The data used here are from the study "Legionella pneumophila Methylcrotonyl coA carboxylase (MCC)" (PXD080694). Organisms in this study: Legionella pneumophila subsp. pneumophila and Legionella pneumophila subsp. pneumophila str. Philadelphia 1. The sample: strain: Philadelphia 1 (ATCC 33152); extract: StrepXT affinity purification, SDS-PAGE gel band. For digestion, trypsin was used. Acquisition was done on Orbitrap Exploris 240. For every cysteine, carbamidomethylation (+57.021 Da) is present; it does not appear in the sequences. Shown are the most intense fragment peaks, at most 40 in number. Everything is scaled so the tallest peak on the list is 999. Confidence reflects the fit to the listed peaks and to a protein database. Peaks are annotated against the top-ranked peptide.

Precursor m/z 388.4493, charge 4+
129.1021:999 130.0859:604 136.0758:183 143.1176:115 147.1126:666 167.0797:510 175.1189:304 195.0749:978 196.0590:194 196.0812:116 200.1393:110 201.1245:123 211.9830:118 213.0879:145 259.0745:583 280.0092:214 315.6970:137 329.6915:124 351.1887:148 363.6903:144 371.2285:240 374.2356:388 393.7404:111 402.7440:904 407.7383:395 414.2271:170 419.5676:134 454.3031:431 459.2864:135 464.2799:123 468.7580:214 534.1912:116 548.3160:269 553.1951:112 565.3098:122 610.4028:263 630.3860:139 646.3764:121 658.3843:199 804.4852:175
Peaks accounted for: y_1-H2O = 129.1021, y_1-NH3 = 130.0859, y_1 = 147.1126, b_2-CH4SO = 213.0879, b_2-H2O = 259.0745, int. GHR = 351.1887, y_6^2 = 374.2356, y_7^2 = 402.7440, y_4 = 454.3031, y_8^2 = 459.2864, y_5 = 610.4028, y_7 = 804.4852
Peptide: EM(+15.99)EGGNIGHRPPLK
Assignment confidence: 90%
Other possibilities: nothing close
Modifications: oxidation on M2; Molecular formula: C65H107N21O21S; Precursor mass error: +0.6 ppm; Intensity explained: 48%; Bonds covered: 6 of 13; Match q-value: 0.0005; From protein: Glutamine synthetase (glnA, Q5ZVS6); Position in protein: 164-177; Protein's organism: Legionella pneumophila; Order taken from the database: E1-N6, P11-L13